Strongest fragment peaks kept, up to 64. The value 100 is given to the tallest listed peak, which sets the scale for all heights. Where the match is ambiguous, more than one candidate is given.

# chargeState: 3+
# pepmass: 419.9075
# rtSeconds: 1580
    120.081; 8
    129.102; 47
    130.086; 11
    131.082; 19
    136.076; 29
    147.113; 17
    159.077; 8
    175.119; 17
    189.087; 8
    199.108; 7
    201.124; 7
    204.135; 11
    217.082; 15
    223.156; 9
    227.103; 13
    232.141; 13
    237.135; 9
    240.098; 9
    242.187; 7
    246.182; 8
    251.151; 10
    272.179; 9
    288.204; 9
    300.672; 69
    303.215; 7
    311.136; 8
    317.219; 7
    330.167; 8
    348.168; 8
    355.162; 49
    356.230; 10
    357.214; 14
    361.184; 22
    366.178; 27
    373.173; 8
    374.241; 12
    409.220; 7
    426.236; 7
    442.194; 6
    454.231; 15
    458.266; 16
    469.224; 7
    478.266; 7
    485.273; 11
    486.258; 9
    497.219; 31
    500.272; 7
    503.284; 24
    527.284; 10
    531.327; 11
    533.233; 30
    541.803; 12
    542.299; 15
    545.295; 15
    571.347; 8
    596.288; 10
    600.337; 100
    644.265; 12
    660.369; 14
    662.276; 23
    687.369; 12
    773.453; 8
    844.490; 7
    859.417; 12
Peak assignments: 147.113 -> y1, 246.182 -> y2, 374.241 -> y3, 503.284 -> y4, 600.337 -> y5, 300.672 -> y5 2+, 687.369 -> y6, 242.187 -> b2, 458.266 -> b4, 571.347 -> b5, 129.102 -> y1-H2O, 130.086 -> y1-NH3, 356.230 -> y3-H2O, 357.214 -> y3-NH3, 485.273 -> y4-H2O, 486.258 -> y4-NH3, 330.167 -> internal-SEL, 355.162 -> internal-PEQ, 442.194 -> internal-SPEQ, 454.231 -> internal-PEQV
Top candidate: LKSELSPEQVK
Match confidence: 99%
Close rivals: none close
Chemical formula: C55H96N14O19 | Calculated mass: 1256.6976 Da | Precursor error: +2.4 ppm | Bond coverage: 8 of 10 | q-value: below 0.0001 | Neutral mass: 1256.701 Da | Residues whose order the peaks leave open: L1-K2, S3-E4
Looks chimeric with: SAQQALELDRK (3+), giving 159.077 -> b2, 303.215 -> y2, 531.327 -> y4, 660.369 -> y5, 773.453 -> y6, 844.490 -> y7

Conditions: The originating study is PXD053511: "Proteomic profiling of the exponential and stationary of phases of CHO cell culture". Sample source (organism): Cricetulus griseus. A non-antibody-producing CHO-K1GS cell line was grown in shake flasks to compare the proteome of exponential and stationary growth phases. Cells were harvested at 96 h (exponential, n = 4 flasks) and at 168 h (stationary, n = 4 flasks) after seeding. Sample conditions: strain: CHO-K1GS (non-antibody producing); material: cell pellet; medium: CD FortiCHO with 4 mM L-glutamine; treatment: cycloheximide before harvest; dose: 100 µg/ml for 5 min; time: 96 h (exponential phase). The digestion used trypsin. Instrument: Orbitrap Eclipse (fragmentation by HCD).